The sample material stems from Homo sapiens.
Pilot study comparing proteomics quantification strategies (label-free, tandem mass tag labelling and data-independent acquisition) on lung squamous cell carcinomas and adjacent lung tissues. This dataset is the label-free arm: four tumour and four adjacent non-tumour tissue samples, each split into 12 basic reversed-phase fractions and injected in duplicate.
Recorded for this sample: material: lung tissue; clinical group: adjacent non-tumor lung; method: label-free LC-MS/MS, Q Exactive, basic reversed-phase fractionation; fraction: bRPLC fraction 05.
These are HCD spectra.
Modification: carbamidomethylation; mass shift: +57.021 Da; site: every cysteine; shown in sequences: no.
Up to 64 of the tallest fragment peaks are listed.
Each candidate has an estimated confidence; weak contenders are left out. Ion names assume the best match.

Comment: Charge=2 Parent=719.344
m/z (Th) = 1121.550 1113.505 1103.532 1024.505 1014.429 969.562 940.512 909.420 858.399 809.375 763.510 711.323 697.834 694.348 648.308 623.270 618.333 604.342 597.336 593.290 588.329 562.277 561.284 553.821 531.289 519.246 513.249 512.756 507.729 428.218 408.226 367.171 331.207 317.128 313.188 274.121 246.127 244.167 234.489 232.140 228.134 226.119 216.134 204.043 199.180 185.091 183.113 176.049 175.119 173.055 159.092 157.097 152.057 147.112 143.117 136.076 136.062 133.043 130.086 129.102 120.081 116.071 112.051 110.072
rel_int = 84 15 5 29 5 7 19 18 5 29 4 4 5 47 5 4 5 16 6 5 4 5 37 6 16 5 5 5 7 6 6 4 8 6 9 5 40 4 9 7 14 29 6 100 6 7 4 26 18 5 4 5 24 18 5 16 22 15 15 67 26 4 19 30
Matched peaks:
175.119: y1
232.140: y2
331.207: y3
531.289: y5
694.348: y6
809.375: y7
1024.505: y9
512.756: y9^2
1121.550: y10
561.284: y10^2
204.043: b1
317.128: b2
1103.532: y10-H2O
176.049: a1
129.102: internal VG-CO
157.097: internal VG
185.091: internal PS
216.134: internal SK
313.188: internal PSK
133.043: imm C(cam)
136.076: imm Y
Peptide matches:
- (+43.01)-CLPSKDYAEVGR	0.99
Formula: C60H96N18O21S
Calculated monoisotopic mass: 1436.6718 Da
From protein: Haptoglobin (HP, P00738)
Protein's organism: Homo sapiens